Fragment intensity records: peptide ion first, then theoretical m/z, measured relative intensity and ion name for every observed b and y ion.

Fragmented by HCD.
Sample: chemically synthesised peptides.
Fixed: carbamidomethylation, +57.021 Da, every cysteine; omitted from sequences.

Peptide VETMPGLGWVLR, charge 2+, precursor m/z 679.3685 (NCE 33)
175.119/8 <y1+>
229.118/31 <b2+>
288.203/5 <y2+>
330.166/41 <b3+>
387.271/2 <y3+>
449.269/26 <y8++>
461.206/1 <b4+>
514.789/4 <y9++>
573.351/3 <y4+>
615.281/7 <b6+>
630.372/11 <y5+>
743.456/4 <y6+>
800.478/9 <y7+>
897.531/100 <y8+>
1028.571/8 <y9+>
1129.619/19 <y10+>
1258.661/1 <y11+>

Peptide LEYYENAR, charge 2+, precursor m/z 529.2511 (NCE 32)
175.119/5 <y1+>
243.134/38 <b2+>
246.156/3 <y2+>
326.656/2 <y5++>
360.199/12 <y3+>
406.197/2 <b3+>
408.188/2 <y6++>
489.242/25 <y4+>
652.305/43 <y5+>
815.368/100 <y6+>
944.411/21 <y7+>

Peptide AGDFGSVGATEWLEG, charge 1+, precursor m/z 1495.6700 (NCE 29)
448.183/58 <b5+>
634.283/86 <b7+>
691.305/55 <b8+>
762.342/67 <b9+>
992.432/100 <b11+>
1178.511/65 <b12+>
1291.595/69 <b13+>

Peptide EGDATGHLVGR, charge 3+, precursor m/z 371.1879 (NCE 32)
175.119/13 <y1+>
187.071/7 <b2+>
232.140/22 <y2+>
291.180/64 <y5++>
319.690/37 <y6++>
331.209/60 <y3+>
370.214/34 <y7++>
405.733/16 <y8++>
444.293/100 <y4+>
463.246/4 <y9++>
491.757/2 <y10++>
581.352/16 <y5+>
638.373/26 <y6+>
739.421/8 <y7+>
810.458/1 <y8+>

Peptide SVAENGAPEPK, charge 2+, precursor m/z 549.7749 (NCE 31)
147.113/13 <y1+>
187.108/64 <b2+>
244.166/26 <y2+>
258.145/25 <b3+>
470.261/43 <y4+>
541.298/9 <y5+>
598.320/28 <y6+>
712.362/51 <y7+>
841.405/31 <y8+>
912.442/100 <y9+>

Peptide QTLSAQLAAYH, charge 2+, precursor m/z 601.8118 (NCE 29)
156.077/100 <y1+>
230.114/41 <b2+>
319.140/55 <y2+>
343.198/11 <b3+>
351.682/5 <y6++>
387.201/2 <y7++>
390.177/45 <y3+>
430.230/3 <b4+>
430.717/3 <y8++>
461.214/57 <y4+>
487.259/4 <y9++>
501.267/5 <b5+>
574.298/54 <y5+>
629.325/2 <b6+>
702.357/33 <y6+>
773.394/46 <y7+>
813.446/1 <b8+>
860.426/77 <y8+>
884.484/1 <b9+>
973.510/47 <y9+>
1047.547/1 <b10+>
1074.558/9 <y10+>

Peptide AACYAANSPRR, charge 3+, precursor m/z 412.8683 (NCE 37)
143.081/16 <b2+>
175.119/24 <y1+>
214.640/2 <y3++>
258.156/2 <y4++>
303.112/4 <b3+>
350.696/14 <y6++>
386.215/100 <y7++>
428.273/4 <y3+>
467.746/37 <y8++>
515.305/2 <y4+>
547.762/14 <y9++>
583.280/3 <y10++>
629.348/9 <y5+>
700.385/6 <y6+>
771.422/6 <y7+>
934.485/1 <y8+>

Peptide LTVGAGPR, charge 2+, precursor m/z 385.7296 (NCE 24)
175.119/13 <y1+>
215.139/36 <b2+>
272.172/7 <y2+>
278.664/12 <y6++>
329.188/23 <y7++>
329.193/23 <y3+>
400.230/11 <y4+>
442.266/4 <b5+>
457.252/71 <y5+>
499.287/7 <b6+>
556.320/100 <y6+>
657.368/32 <y7+>

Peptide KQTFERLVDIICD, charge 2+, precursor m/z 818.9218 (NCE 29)
134.045/2 <y1+>
257.161/6 <b2+>
294.075/100 <y2+>
358.208/3 <b3+>
395.714/1 <b6++>
407.159/20 <y3+>
452.256/2 <b7++>
501.790/4 <b8++>
520.244/3 <y4+>
559.304/68 <b9++>
615.846/72 <b10++>
634.320/2 <b5+>
635.271/2 <y5+>
672.388/40 <b11++>
752.403/19 <b12++>
790.421/6 <b6+>
903.505/5 <b7+>
1002.573/11 <b8+>
1117.600/30 <b9+>
1132.567/3 <y9+>
1230.684/27 <b10+>
1279.635/4 <y10+>
1343.768/26 <b11+>
1380.683/11 <y11+>
1508.741/1 <y12+>

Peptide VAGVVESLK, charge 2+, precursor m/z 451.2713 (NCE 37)
147.113/87 <y1+>
171.113/100 <b2+>
228.134/64 <b3+>
260.197/42 <y2+>
327.203/16 <b4+>
347.229/94 <y3+>
476.271/56 <y4+>
575.340/65 <y5+>
674.408/11 <y6+>
731.430/88 <y7+>
802.467/65 <y8+>